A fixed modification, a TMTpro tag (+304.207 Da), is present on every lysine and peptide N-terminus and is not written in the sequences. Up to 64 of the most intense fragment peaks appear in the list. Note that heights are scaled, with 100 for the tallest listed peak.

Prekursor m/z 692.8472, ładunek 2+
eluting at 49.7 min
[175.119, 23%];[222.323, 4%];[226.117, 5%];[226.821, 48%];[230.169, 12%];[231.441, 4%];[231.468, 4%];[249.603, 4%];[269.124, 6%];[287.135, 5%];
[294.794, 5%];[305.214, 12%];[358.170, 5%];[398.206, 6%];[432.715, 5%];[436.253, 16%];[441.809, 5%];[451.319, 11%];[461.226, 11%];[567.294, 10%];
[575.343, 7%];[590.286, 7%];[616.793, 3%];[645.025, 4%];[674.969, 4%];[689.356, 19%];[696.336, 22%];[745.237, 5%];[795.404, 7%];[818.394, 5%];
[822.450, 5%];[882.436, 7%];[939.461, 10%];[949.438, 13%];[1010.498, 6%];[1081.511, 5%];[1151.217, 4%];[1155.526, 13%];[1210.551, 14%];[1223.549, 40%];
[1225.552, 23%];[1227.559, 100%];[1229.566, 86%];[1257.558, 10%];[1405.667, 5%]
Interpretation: MMEVSGAAER (confidence 99%)
Modifications: only the fixed ones | Chemical formula: C50[13C]7H98N14[15N]2O19S2 | Precursor mass error: -0.9 ppm | Matched intensity: 27% | Bonds covered: 8 of 9 | Precursor neutral mass: 1383.680 Da | Residues the ladder does not order: A8-E9
Identified fragments:
175.119	y1
287.135	y2-NH3
305.214	whole tag
358.170	y3-NH3
436.253	b1
567.294	b2
590.286	y6
689.356	y7
696.336	b3
795.404	b4
818.394	y8
882.436	b5
939.461	b6
949.438	y9
1010.498	b7

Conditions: The proteins underwent trypsin digestion. Measured on Orbitrap Fusion Lumos.